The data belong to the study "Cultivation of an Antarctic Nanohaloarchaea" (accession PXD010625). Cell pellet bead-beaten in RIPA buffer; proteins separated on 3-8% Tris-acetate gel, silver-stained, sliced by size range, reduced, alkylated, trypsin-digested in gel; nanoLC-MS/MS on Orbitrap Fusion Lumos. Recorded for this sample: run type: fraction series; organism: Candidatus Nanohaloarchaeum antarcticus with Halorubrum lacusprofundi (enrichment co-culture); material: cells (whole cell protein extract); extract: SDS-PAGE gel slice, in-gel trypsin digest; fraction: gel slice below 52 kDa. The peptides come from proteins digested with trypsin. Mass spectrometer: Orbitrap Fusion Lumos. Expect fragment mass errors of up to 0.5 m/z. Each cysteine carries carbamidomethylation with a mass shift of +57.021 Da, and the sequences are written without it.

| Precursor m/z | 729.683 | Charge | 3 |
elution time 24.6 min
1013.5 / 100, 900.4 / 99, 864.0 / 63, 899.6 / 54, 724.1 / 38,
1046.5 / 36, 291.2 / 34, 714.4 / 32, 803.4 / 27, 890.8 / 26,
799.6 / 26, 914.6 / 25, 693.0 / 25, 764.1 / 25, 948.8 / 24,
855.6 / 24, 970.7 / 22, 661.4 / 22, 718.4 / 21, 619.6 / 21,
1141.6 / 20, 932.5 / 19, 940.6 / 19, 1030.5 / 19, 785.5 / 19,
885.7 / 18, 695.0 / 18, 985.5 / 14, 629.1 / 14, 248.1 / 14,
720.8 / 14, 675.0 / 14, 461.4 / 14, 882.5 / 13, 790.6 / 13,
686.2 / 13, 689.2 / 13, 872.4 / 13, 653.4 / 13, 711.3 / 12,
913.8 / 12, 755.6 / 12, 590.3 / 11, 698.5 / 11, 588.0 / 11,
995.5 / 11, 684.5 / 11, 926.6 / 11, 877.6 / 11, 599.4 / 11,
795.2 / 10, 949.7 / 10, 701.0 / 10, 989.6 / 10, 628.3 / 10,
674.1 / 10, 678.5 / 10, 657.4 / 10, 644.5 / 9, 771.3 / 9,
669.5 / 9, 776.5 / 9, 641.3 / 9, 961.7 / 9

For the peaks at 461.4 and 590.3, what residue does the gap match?
The step is 128.9; glutamate (E) has residue mass 129.0 and matches it.

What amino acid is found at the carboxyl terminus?
Serine, written S.

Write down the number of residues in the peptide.
A total of 21 residues.

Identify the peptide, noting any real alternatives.
1. SCLTHDGEIKNEAAAEAVKGS (firm, 99%)

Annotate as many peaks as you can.
291.2 = y3; 461.4 = y5; 590.3 = y6; 661.4 = y7; 803.4 = y9; 932.5 = y10; 1046.5 = y11; 588.0 = y12 2+; 644.5 = y13 2+; 795.2 = y16 2+; 970.7 = y19 2+; 248.1 = b2; 714.4 = b6; 771.3 = b7; 900.4 = b8; 1013.5 = b9; 1141.6 = b10; 628.3 = b11 2+; 693.0 = b12 2+; 764.1 = b14 2+; 799.6 = b15 2+; 899.6 = b17 2+; 785.5 = y9-H2O; 872.4 = a8; 985.5 = a9; 724.1 = precursor-H2O 3+